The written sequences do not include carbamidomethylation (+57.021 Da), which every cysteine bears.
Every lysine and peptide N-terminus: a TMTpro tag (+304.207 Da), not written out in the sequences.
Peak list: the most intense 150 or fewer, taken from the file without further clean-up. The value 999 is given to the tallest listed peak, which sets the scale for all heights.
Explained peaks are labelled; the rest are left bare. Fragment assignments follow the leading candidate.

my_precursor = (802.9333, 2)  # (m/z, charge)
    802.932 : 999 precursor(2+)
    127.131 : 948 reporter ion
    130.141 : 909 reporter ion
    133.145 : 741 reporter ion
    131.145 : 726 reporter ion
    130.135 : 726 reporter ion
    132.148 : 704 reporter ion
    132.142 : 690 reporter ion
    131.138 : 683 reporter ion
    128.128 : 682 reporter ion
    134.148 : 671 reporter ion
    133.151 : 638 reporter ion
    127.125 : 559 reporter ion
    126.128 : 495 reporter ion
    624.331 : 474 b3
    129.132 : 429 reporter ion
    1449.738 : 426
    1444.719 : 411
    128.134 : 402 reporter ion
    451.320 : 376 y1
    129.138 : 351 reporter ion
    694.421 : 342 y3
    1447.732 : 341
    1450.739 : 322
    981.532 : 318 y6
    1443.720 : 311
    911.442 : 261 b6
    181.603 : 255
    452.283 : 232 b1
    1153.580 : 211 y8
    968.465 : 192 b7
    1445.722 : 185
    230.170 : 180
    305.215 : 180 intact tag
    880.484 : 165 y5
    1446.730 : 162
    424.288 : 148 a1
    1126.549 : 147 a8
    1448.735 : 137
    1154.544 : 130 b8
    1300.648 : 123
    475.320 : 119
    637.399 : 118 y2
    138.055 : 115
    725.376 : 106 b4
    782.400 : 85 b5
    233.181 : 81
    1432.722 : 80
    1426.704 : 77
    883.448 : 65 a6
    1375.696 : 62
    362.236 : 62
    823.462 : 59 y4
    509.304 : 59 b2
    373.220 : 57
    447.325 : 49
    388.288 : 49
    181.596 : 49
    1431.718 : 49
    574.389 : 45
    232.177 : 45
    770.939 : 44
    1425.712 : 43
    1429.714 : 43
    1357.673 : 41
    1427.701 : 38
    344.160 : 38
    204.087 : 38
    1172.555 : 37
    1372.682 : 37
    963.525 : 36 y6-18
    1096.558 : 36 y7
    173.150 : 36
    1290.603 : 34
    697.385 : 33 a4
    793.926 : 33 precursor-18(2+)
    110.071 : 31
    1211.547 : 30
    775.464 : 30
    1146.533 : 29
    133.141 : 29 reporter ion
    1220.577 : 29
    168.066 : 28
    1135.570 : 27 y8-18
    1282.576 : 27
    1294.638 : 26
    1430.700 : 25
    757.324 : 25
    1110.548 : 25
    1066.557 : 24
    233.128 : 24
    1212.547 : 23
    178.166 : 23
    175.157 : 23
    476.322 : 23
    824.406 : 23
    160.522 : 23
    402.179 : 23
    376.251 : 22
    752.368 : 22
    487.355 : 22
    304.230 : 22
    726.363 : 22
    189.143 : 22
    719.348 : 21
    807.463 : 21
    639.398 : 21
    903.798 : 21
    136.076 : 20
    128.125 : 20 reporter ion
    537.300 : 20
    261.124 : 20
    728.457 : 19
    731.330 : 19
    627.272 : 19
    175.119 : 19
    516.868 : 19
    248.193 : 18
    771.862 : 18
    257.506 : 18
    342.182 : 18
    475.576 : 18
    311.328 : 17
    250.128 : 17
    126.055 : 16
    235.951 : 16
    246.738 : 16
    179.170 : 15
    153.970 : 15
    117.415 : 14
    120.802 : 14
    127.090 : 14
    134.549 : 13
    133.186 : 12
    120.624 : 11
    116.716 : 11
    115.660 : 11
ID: FGDTGEGWK
Assignment confidence: secure, 99%
Competing matches: none
Modifications: only the fixed ones | Chemical formula: C61[13C]14H111N13[15N]4O21 | Calculated monoisotopic mass: 1603.8492 Da | Explained intensity: 74% | Backbone bonds with an ion: 8 of 8 | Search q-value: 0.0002 | Protein: Nucleobindin-1 (Nucb1, Q02819) | Position in protein: 325-333 | Protein's organism: Mus musculus | Measured neutral mass: 1603.852 Da | Peptide ends: one end was not made by the enzyme | Residues the ladder does not order: none

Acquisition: The material is from Mus musculus. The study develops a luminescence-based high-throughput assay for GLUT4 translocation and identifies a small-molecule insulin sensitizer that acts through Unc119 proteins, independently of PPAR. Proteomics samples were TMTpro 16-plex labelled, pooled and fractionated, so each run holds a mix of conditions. The sample: multiplex: pooled TMTpro-16plex channels of mixed experimental conditions. Proteins were cut into peptides with trypsin. Note that the data were acquired on Orbitrap Eclipse with HCD fragmentation.